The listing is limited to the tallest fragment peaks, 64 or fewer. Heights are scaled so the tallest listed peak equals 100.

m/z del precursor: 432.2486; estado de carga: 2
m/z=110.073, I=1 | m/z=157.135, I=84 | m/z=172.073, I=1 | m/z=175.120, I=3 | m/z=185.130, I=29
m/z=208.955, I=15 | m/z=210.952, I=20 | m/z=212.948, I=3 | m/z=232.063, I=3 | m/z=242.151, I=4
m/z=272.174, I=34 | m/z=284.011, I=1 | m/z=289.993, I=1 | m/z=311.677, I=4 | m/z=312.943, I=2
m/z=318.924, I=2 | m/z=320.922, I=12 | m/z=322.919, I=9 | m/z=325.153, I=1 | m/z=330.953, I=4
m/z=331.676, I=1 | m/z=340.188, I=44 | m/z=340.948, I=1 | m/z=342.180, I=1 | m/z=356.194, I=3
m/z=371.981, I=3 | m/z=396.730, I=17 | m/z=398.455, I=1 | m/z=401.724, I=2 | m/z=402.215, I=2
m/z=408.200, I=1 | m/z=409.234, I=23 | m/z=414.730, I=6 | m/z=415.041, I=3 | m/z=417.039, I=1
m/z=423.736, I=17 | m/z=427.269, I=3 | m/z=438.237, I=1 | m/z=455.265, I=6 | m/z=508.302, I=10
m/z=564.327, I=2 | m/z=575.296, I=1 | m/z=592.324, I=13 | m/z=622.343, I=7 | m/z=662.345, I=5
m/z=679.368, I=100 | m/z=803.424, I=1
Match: AIGNVHPR
Confidence: 0.99
Next best: -
PTMs: none
Formula: C37H62N14O10
Error: +6.1 ppm
Measured neutral mass: 862.483 Da
Order not shown by the fragments: none
Peak labels:
m/z=110.073, I=1 "H immonium" | m/z=157.135, I=84 "a2" | m/z=172.073, I=1 "int(GN)" | m/z=175.120, I=3 "y1" | m/z=185.130, I=29 "b2"
m/z=208.955, I=15 "unknown" | m/z=210.952, I=20 "unknown" | m/z=212.948, I=3 "unknown" | m/z=232.063, I=3 "unknown" | m/z=242.151, I=4 "b3"
m/z=272.174, I=34 "y2" | m/z=284.011, I=1 "unknown" | m/z=289.993, I=1 "unknown" | m/z=311.677, I=4 "y5(2+)" | m/z=312.943, I=2 "unknown"
m/z=318.924, I=2 "unknown" | m/z=320.922, I=12 "unknown" | m/z=322.919, I=9 "unknown" | m/z=325.153, I=1 "unknown" | m/z=330.953, I=4 "unknown"
m/z=331.676, I=1 "y6-NH3(2+)" | m/z=340.188, I=44 "y6(2+)" | m/z=340.948, I=1 "unknown" | m/z=342.180, I=1 "unknown" | m/z=356.194, I=3 "b4"
m/z=371.981, I=3 "unknown" | m/z=396.730, I=17 "y7(2+)" | m/z=398.455, I=1 "unknown" | m/z=401.724, I=2 "unknown" | m/z=402.215, I=2 "unknown"
m/z=408.200, I=1 "int(GNVH)" | m/z=409.234, I=23 "y3" | m/z=414.730, I=6 "unknown" | m/z=415.041, I=3 "unknown" | m/z=417.039, I=1 "unknown"
m/z=423.736, I=17 "parent-NH3(2+)" | m/z=427.269, I=3 "a5" | m/z=438.237, I=1 "b5-NH3" | m/z=455.265, I=6 "b5" | m/z=508.302, I=10 "y4"
m/z=564.327, I=2 "a6" | m/z=575.296, I=1 "b6-NH3" | m/z=592.324, I=13 "b6" | m/z=622.343, I=7 "y5" | m/z=662.345, I=5 "y6-NH3"
m/z=679.368, I=100 "y6" | m/z=803.424, I=1 "unknown"

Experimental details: Sampled organism(s): Homo sapiens. Digested with trypsin. Frag. method: HCD.